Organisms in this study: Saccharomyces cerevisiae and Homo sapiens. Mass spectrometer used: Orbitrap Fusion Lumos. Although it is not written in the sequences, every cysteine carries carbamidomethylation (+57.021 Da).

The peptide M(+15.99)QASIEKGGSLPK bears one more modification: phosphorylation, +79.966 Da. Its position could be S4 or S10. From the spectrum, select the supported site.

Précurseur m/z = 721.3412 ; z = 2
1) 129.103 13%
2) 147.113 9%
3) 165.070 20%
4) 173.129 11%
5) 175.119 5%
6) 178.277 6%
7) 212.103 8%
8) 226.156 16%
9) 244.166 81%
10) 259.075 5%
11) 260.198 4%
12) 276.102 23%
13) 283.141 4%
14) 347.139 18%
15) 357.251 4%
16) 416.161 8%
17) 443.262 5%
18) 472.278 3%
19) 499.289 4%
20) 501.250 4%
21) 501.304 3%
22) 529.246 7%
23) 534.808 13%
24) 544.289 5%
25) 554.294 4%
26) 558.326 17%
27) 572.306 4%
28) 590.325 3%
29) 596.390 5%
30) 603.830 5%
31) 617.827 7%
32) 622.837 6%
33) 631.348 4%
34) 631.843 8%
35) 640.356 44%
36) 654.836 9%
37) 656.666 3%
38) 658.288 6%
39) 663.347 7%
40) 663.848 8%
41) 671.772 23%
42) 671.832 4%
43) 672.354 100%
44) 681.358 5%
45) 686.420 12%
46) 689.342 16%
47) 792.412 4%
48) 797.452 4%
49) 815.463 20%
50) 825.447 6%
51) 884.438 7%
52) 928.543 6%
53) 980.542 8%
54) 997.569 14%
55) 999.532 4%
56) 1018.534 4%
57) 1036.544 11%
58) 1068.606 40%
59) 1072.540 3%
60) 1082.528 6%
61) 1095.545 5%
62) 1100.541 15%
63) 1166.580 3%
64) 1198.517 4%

The site is S4, that is, M(+15.99)QAS(+79.97)IEKGGSLPK. The observation of y6 at 558.326, y7 at 686.420 and y8 at 815.463 is consistent with S4 and inconsistent with S10.

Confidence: 99%
Annotated peaks: 147.113 is y1, 244.166 is y2, 357.251 is y3, 501.304 is y5, 558.326 is y6, 686.420 is y7, 815.463 is y8, 928.543 is y9, 1095.545 is y10, 1166.580 is y11, 276.102 is b2, 347.139 is b3, 1198.517 is b11, 129.103 is y1-H2O, 226.156 is y2-H2O, 797.452 is y8-H2O, 997.569 is y10-H3PO4, 499.289 is y10-H3PO4++, 1068.606 is y11-H3PO4, 534.808 is y11-H3PO4++, 212.103 is b2-CH4SO, 259.075 is b2-NH3, 283.141 is b3-CH4SO, 416.161 is b4-H3PO4, 529.246 is b5-H3PO4, 658.288 is b6-H3PO4, 1100.541 is b11-H3PO4, 672.354 is parent-H3PO4++, 689.342 is parent-CH4SO++